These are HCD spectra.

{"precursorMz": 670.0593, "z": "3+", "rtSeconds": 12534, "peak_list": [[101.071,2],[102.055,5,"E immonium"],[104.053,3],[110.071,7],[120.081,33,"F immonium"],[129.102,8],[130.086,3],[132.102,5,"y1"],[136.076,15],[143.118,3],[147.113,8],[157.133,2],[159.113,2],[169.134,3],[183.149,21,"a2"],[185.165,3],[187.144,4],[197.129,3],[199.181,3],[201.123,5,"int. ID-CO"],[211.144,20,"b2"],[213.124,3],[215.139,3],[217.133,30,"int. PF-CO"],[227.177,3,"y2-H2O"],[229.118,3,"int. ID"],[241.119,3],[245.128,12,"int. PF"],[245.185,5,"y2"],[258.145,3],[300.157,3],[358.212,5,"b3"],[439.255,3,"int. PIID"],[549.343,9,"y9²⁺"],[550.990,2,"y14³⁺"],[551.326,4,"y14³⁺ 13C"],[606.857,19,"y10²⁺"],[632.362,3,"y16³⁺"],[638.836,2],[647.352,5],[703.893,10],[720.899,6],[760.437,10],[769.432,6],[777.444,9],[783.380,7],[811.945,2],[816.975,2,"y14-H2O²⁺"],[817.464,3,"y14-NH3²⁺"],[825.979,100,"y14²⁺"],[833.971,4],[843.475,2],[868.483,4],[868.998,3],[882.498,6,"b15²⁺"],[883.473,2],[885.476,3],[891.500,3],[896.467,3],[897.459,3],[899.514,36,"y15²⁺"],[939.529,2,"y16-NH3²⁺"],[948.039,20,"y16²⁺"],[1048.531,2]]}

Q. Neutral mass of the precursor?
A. 2007.156 Da; that is (m/z − 1.00728) times 3.

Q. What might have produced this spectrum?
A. LPFPIIDDRNRELAILL
Conf.: near certain, 99%